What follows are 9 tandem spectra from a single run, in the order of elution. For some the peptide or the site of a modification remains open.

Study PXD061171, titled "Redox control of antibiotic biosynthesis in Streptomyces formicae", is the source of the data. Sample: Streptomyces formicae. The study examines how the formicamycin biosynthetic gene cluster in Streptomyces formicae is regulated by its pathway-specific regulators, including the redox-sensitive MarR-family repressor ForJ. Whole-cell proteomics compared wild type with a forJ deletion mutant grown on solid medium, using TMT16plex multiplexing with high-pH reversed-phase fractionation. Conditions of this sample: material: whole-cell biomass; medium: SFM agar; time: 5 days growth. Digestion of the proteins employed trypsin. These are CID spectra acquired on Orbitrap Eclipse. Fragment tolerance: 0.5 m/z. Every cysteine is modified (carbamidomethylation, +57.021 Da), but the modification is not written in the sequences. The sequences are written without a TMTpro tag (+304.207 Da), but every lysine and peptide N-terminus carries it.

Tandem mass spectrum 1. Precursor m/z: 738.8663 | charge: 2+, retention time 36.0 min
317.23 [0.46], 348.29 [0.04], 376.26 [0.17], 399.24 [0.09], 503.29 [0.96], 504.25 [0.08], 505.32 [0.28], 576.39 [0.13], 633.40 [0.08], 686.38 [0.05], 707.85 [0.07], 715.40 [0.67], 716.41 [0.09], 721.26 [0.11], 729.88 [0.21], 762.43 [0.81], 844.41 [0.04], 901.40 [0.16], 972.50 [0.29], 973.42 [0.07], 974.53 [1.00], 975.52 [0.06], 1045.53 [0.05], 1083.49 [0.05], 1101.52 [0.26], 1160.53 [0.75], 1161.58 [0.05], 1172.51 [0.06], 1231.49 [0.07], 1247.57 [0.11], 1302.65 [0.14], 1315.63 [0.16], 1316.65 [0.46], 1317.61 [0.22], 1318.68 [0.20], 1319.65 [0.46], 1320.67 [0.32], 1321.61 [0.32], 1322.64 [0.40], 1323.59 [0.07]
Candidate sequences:
* AEAGEPDADAAR, probability 0.99
Formula: C54[13C]7H98N16[15N]2O24
Monoisotopic mass: 1475.7177 Da
Annotated peaks: y_3 = 317.23 | a_1 = 348.29 | b_1 = 376.26 | y_5 = 503.29 | y_5 M+1 = 504.25 | b_2 = 505.32 | b_3 = 576.39 | b_4 = 633.40 | y_7 = 715.40 | y_7 M+1 = 716.41 | prec-H2O^2 = 729.88 | b_5 = 762.43 | y_8 = 844.41 | y_9 = 901.40 | y_10 = 972.50 | y_10 M+1 = 973.42 | b_7 = 974.53 | b_7 M+1 = 975.52 | b_8 = 1045.53 | y_11-H2O = 1083.49 | y_11 = 1101.52 | b_9 = 1160.53 | b_9 M+1 = 1161.58 | b_10 = 1231.49 | b_11 = 1302.65

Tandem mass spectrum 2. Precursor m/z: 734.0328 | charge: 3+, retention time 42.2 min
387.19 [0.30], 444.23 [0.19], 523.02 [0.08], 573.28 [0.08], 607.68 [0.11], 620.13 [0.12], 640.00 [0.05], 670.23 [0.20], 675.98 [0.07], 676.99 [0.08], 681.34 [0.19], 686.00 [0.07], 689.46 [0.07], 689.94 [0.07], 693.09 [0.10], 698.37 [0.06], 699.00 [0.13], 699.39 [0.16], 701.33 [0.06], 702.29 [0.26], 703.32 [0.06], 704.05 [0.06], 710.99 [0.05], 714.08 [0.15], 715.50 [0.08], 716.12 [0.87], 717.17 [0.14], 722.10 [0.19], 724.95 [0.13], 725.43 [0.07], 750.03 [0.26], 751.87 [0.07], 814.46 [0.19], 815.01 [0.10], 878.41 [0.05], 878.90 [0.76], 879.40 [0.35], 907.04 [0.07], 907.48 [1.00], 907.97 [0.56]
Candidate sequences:
* TTDGGDAGSKEEGPPSS, probability 0.90
Formula: C78[13C]14H148N20[15N]4O37
Monoisotopic mass: 2199.0788 Da
Annotated peaks: y_4 = 387.19 | y_5 = 444.23 | y_6 = 573.28 | y_10^2 = 640.00 | y_7 = 702.29 | y_7 M+1 = 703.32 | b_10^2 = 750.03 | b_11^2 = 814.46 | b_12^2 = 878.90 | b_13^2 = 907.48

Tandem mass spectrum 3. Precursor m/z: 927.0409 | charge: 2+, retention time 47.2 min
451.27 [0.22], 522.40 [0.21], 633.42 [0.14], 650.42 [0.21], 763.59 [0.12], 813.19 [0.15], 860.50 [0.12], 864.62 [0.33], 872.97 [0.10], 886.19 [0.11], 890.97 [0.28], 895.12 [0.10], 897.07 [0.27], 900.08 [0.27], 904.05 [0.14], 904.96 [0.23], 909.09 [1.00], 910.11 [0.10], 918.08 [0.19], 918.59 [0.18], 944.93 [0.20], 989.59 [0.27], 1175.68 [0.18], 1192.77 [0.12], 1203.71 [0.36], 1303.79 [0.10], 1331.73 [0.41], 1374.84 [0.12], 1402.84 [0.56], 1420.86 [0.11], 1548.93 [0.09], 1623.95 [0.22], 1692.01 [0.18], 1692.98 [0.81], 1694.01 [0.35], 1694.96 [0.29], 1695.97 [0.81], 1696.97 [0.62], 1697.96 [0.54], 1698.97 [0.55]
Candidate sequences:
* AREAQETIQAK, probability 0.99
Formula: C67[13C]14H139N19[15N]4O25
Monoisotopic mass: 1852.0664 Da
Annotated peaks: y_1 = 451.27 | y_2 = 522.40 | a_3 or y_3-NH3 = 633.42 | y_3 = 650.42 | y_4 = 763.59 | b_5 = 860.50 | y_5 = 864.62 | prec-H2O^2 = 918.08 | b_6 = 989.59 | y_8-NH3 or a_8 = 1175.68 | y_8 = 1192.77 | b_8 = 1203.71 | y_9-H2O or a_9 = 1303.79 | b_9 = 1331.73 | a_10 = 1374.84 | b_10 = 1402.84

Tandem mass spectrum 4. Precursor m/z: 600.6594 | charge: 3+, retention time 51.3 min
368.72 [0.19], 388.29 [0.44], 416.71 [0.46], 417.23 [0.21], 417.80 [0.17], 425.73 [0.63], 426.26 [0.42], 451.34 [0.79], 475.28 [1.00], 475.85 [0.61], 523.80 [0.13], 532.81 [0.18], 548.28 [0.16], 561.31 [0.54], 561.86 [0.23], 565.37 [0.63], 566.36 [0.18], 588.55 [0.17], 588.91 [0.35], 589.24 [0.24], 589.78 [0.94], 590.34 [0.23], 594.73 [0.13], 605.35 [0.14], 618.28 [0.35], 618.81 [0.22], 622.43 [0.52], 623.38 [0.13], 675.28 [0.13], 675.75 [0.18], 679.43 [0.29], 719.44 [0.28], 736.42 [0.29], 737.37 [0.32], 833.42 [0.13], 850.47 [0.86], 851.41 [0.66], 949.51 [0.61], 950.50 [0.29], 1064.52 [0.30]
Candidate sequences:
* DDTTIVDGGGNK, probability 0.99
Formula: C63[13C]14H128N16[15N]4O28
Monoisotopic mass: 1798.9558 Da
Annotated peaks: y_5^2 = 368.72 | y_6^2 = 426.26 | y_1 = 451.34 | b_6^2 = 475.28 | y_2-NH3 = 548.28 | b_8^2 = 561.31 | y_2 = 565.37 | y_2 M+1 = 566.36 | b_9^2 = 589.78 | prec-H2O^3 = 594.73 | y_3-NH3 = 605.35 | b_10^2 or b_3-H2O = 618.28 | y_3 = 622.43 | y_3 M+1 = 623.38 | b_11^2 = 675.75 | y_4 = 679.43 | y_5-NH3 or b_4-H2O = 719.44 | y_5 = 736.42 | b_4 = 737.37 | y_6-H2O or b_5-NH3 = 833.42 | b_5 = 850.47 | b_6 = 949.51 | b_7 = 1064.52

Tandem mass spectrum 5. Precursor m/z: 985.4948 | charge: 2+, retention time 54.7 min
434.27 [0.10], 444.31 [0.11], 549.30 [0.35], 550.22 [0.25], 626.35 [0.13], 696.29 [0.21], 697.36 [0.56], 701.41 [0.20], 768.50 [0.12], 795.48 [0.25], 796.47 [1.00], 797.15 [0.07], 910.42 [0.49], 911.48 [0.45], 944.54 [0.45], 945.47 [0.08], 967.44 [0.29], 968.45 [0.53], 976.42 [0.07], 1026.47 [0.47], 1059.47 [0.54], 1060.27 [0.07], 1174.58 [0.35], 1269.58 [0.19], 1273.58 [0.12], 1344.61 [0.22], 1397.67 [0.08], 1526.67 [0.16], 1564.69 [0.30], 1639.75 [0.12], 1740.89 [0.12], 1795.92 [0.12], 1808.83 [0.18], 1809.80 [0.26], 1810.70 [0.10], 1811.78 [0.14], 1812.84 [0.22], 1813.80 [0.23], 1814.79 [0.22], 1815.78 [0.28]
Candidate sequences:
* TGYAVDDNEQEIGVR, probability 0.99
Formula: C77[13C]7H133N21[15N]2O31
Monoisotopic mass: 1968.9713 Da
Annotated peaks: y_4 = 444.31 | b_3 = 626.35 | b_4 = 697.36 | y_6 = 701.41 | a_5 = 768.50 | b_5 = 796.47 | y_8 = 944.54 | y_8 M+1 = 945.47 | prec-H2O^2 = 976.42 | b_7 = 1026.47 | y_9 = 1059.47 | y_9 M+1 = 1060.27 | y_10 = 1174.58 | b_9 = 1269.58 | y_11 = 1273.58 | y_12 = 1344.61 | b_10 = 1397.67 | b_11 = 1526.67 | y_14 = 1564.69 | b_12 = 1639.75 | b_14 = 1795.92

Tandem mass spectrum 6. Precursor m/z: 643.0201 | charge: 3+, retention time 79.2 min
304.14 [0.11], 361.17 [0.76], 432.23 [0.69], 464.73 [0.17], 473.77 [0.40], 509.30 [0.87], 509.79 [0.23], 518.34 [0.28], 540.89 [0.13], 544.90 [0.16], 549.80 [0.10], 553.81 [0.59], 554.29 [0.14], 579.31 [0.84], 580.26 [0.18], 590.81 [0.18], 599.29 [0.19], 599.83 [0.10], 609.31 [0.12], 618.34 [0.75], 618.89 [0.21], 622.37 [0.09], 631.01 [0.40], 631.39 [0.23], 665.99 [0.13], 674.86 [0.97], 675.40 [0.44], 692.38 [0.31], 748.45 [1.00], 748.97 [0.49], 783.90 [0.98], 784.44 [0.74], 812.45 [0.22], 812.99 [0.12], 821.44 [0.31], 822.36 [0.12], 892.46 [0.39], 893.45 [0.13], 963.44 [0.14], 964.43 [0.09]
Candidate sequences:
* VVTTGTTAAELFAGER, probability 0.99
Formula: C78[13C]7H140N20[15N]2O28
Monoisotopic mass: 1926.0383 Da
Annotated peaks: y_2 = 304.14 | y_3 = 361.17 | y_4 = 432.23 | b_8-H2O^2 = 509.30 | b_8^2 = 518.34 | b_9-H2O^2 = 544.90 | b_9^2 = 553.81 | y_5 = 579.31 | y_5 M+1 = 580.26 | b_10-H2O^2 = 609.31 | b_10^2 = 618.34 | b_11-H2O^2 = 665.99 | b_11^2 = 674.86 | y_6 = 692.38 | b_12^2 = 748.45 | b_13^2 = 783.90 | b_14^2 = 812.45 | y_7 = 821.44 | y_7 M+1 = 822.36 | y_8 = 892.46 | y_8 M+1 = 893.45 | y_9 = 963.44 | y_9 M+1 = 964.43

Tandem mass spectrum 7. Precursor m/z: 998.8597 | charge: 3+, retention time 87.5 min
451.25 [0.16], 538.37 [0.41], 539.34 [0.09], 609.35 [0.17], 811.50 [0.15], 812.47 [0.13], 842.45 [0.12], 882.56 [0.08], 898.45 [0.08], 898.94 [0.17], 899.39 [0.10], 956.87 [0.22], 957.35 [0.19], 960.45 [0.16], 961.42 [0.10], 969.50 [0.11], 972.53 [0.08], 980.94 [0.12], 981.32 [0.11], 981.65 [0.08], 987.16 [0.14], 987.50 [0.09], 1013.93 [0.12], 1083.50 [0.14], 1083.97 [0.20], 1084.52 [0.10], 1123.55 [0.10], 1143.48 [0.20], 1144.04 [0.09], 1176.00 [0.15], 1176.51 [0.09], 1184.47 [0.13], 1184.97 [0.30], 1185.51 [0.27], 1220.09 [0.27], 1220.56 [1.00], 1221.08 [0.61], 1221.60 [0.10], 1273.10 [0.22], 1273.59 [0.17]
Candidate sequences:
* QAAGSAVAYLDDDTMVLSATTASK, probability 0.90
Formula: C116[13C]14H214N28[15N]4O45S
Monoisotopic mass: 2993.5513 Da
Annotated peaks: y_1 = 451.25 | y_2 = 538.37 | y_2 M+1 = 539.34 | y_3 = 609.35 | y_5 = 811.50 | y_6 = 882.56 | b_15-H2O^2 = 898.45 | b_16^2 = 956.87 | b_8 = 960.45 | b_8 M+1 = 961.42 | y_7 = 969.50 | b_17^2 = 1013.93 | b_19-H2O^2 = 1083.50 | b_9 = 1123.55 | b_22-H2O^2 = 1220.56

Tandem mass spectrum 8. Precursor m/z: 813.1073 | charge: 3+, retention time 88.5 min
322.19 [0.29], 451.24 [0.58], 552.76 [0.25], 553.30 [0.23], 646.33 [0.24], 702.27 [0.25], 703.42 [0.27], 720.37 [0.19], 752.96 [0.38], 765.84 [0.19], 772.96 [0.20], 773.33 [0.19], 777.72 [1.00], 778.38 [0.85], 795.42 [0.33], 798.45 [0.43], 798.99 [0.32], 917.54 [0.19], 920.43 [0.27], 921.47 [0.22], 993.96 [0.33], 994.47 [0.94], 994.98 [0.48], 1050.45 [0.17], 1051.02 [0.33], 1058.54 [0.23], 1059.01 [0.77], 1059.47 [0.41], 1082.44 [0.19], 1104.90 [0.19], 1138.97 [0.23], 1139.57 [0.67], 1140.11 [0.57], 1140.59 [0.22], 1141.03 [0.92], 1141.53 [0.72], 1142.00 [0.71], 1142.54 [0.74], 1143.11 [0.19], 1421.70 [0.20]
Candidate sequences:
* MLIAQRPSLTEEVVDEFR, probability 0.60
Annotated peaks: y_2 = 322.19 | y_3 = 451.24 | y_9-H2O^2 = 553.30 | y_12-H2O^2 or y_12-NH3^2 = 702.27 | b_11^2 = 772.96 | b_15^2 = 994.47 | b_16^2 = 1059.01

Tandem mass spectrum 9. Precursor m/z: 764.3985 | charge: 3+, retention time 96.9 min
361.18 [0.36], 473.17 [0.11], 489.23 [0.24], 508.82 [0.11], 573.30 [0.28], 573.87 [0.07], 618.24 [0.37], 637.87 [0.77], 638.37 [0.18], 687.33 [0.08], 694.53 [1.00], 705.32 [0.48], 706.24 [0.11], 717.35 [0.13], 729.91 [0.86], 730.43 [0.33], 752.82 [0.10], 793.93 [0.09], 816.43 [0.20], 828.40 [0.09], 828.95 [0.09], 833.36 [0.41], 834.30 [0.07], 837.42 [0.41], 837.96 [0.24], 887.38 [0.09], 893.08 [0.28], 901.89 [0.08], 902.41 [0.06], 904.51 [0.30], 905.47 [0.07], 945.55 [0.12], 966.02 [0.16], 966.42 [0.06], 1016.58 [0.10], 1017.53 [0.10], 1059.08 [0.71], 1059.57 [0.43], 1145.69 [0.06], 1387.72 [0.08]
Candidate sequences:
* EALVVEAEELAQSEQWR, probability 0.99
Formula: C94[13C]7H160N24[15N]2O34
Monoisotopic mass: 2290.1766 Da
Annotated peaks: y_2 = 361.18 | y_3 = 489.23 | b_7^2 = 508.82 | b_8^2 = 573.30 | y_9^2 = 573.87 | y_4 = 618.24 | b_9^2 = 637.87 | y_5-H2O = 687.33 | b_10^2 = 694.53 | y_5 = 705.32 | y_5 M+1 = 706.24 | b_4 = 717.35 | b_11^2 = 729.91 | b_12^2 = 793.93 | b_5 = 816.43 | b_13-H2O^2 or y_14-H2O^2 = 828.40 | y_6 = 833.36 | y_6 M+1 = 834.30 | y_14^2 or b_13^2 = 837.42 | y_7-NH3 = 887.38 | b_14-H2O^2 = 893.08 | b_14^2 = 901.89 | y_7 = 904.51 | y_7 M+1 = 905.47 | b_6 = 945.55 | b_15^2 = 966.02 | b_7 = 1016.58 | y_8 = 1017.53 | b_16^2 = 1059.08 | b_8 = 1145.69 | b_10 = 1387.72